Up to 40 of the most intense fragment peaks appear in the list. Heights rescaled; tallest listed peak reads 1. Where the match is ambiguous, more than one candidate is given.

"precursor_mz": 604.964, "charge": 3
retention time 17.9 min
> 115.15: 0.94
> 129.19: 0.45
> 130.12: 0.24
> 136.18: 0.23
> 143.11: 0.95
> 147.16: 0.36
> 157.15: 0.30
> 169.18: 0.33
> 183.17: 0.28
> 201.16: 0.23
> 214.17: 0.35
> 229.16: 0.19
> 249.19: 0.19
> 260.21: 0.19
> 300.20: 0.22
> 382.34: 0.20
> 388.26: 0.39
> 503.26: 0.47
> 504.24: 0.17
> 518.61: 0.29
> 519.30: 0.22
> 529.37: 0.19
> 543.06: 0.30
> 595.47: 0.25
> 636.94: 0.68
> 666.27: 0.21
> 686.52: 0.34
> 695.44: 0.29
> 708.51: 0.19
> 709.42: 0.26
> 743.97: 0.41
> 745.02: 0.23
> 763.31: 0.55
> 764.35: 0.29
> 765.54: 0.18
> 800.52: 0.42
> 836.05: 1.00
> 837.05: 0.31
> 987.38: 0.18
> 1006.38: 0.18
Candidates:
1. AAALDVHENEPYN(deam)GALK (99%)
PTMs: deamidation on N13; Calculated monoisotopic mass: 1811.8690 Da; Backbone bonds with an ion: 12 of 16; Order taken from the database: H7-E8, N9-E10, G14-A15
Ions assigned: {"836.05": "y15²⁺", "143.11": "b2", "115.15": "a2", "636.94": "y11²⁺", "763.31": "y7", "503.26": "y5", "129.19": "y1-H2O", "800.52": "y14²⁺", "743.97": "y13²⁺", "388.26": "y4", "147.16": "y1", "214.17": "b3", "686.52": "y12²⁺", "764.35": "y7+i", "136.18": "imm Y", "666.27": "y6", "382.34": "y7²⁺", "260.21": "y2", "1006.38": "y9", "504.24": "y5+i"}

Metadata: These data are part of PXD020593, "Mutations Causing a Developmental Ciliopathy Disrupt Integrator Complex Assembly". Species in the dataset: Drosophila melanogaster and Homo sapiens. Proteins were subjected to digestion with trypsin. Mass spectrometer used: Orbitrap Fusion. MS2 resolution: low (0.5 m/z tolerance).